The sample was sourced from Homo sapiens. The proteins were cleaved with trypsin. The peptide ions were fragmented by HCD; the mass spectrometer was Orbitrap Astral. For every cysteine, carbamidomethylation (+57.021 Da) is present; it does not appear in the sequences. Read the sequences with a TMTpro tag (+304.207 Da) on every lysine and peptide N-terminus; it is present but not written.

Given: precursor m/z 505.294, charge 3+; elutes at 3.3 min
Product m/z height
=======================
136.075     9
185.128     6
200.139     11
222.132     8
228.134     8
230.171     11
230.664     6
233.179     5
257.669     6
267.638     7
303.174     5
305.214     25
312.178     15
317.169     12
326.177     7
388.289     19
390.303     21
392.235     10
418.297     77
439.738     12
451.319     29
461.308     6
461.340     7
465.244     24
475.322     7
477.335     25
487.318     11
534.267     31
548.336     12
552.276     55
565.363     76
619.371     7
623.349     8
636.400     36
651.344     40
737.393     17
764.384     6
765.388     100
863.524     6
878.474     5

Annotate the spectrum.
m/z 451.319: y1 +K
m/z 565.363: y2 +N
m/z 636.400: y3 +A
m/z 863.524: y5 +NL
m/z 465.244: b1 +C
m/z 552.276: b2 +S
m/z 651.344: b3 +V
m/z 765.388: b4 +N
m/z 878.474: b5 +L
m/z 548.336: y2-NH3
m/z 619.371: y3-NH3
m/z 534.267: b2-H2O
m/z 623.349: a3
m/z 737.393: a4
m/z 185.128: int LA
m/z 200.139: int NL-CO
m/z 228.134: int NL
m/z 305.214: whole tag

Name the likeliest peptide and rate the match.
CSVNLANK
Certainty: 0.99
Competing matches: n/a